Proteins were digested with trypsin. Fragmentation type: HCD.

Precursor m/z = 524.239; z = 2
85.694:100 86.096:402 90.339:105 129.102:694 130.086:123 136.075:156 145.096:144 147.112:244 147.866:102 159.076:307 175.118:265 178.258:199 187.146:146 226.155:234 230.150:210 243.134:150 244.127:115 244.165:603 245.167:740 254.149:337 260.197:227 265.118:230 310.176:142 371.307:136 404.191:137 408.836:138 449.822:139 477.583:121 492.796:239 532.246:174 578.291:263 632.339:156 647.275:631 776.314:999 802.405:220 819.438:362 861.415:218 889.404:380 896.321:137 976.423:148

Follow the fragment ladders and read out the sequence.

Precursor m/z 524.239, charge 2+, neutral mass 1046.463 Da.

Reading from the C-terminal end, the y series starts at water plus a proton (19.018):
y1 175.118: +156.100 = R
y3 404.191: +229.073 = a gap that may be D + N (this step gives no order)
y4 532.246: +128.055 = Q
y5 647.275: +115.029 = D
y6 776.314: +129.039 = E
y7 889.404: +113.090 = L/I
y8 976.423: +87.019 = S
From the final y ion to the full peptide (MH+): 71.05 = A

Together the steps give ASLEDQ[229.073 Da]R, with each open stretch written as its mass. L is written for L/I.

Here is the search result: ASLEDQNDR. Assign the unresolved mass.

ND accounts for the 229.073 gap (calc. 229.070).
The whole peptide comes to 1046.463 Da, against 1046.463 measured.

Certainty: near certain
Peak assignments: 86.096 [immonium L/I]; 159.076 [b2]; 175.118 [y1]; 243.134 [LE internal]; 244.165 [a3]; 254.149 [b3-H2O]; 404.191 [y3]; 532.246 [y4]; 647.275 [y5]; 776.314 [y6]; 889.404 [y7]; 976.423 [y8]